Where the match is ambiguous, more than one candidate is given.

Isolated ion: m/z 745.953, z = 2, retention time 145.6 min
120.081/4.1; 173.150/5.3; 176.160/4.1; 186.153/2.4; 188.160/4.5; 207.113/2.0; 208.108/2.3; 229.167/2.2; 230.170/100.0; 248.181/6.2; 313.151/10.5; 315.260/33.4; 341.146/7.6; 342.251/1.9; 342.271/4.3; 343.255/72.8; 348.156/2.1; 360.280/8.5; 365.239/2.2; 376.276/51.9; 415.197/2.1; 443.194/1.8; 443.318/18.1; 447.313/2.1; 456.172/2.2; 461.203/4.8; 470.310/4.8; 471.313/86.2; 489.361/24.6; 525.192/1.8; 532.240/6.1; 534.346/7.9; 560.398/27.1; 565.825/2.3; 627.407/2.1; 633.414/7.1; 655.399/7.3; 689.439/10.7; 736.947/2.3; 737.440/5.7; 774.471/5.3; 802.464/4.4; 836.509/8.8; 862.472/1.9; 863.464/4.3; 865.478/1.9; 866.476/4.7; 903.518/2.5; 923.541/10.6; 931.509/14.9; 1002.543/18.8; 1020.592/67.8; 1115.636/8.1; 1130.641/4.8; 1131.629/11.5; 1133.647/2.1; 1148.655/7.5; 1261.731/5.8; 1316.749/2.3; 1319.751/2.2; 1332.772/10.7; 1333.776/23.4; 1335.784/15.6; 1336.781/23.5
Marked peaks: y1 +K[+229.1629] (376.276) | y2 +L (489.361) | y3 +A (560.398) | y4 +E (689.439) | y5 +F (836.509) | y6 +S (923.541) | y7 +P (1020.592) | y8 +Q (1148.655) | b1 +[+229.1629]-L (343.255) | b2 +Q (471.313) | b4 +PS (655.399) | b5 +F (802.464) | b6 +E (931.509) | b7 +A (1002.543) | b8 +L (1115.636) | y8-H2O (1130.641) | y8-NH3 (1131.629) | y8-H2O(2+) (565.825) | a1 (315.260) | a2 (443.318) | a4 (627.407) | a5 (774.471) | a6 (903.518) | precursor-H2O(2+) (736.947) | precursor-NH3(2+) (737.440) | int. QPS (313.151) | int. FEA (348.156) | int. PSFE (461.203) | int. PSFEA (532.240) | imm(F) (120.081) | cleaved tag (230.170)
Peptide call: [+229.1629]-LQPSFEALK[+229.1629]
How sure: 0.99
Mods: a TMT 6/10/11-plex tag on the N-terminus and a TMT 6/10/11-plex tag on K9 | Molecular formula: C64[13C]8H117N13[15N]2O18 | Source protein: Microtubule-actin cross-linking factor 1, isoforms 6/7 (MACF1, O94854) | Location: 2071-2079 | Organism: Homo sapiens | Residues the ladder does not order: none

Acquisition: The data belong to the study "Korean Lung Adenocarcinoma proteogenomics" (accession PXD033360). This one is from Homo sapiens. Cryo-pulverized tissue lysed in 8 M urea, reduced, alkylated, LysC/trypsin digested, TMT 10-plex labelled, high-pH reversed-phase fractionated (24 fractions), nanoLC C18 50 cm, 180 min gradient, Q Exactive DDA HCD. Experimental condition: material: lung tissue; clinical group: never-smoker lung adenocarcinoma without EGFR or ALK alteration; extract: tryptic peptides, high-pH reversed-phase fraction, global proteome; fraction: 10. enzyme=trypsin. Fragmentation was carried out by HCD, with Q Exactive as the instrument.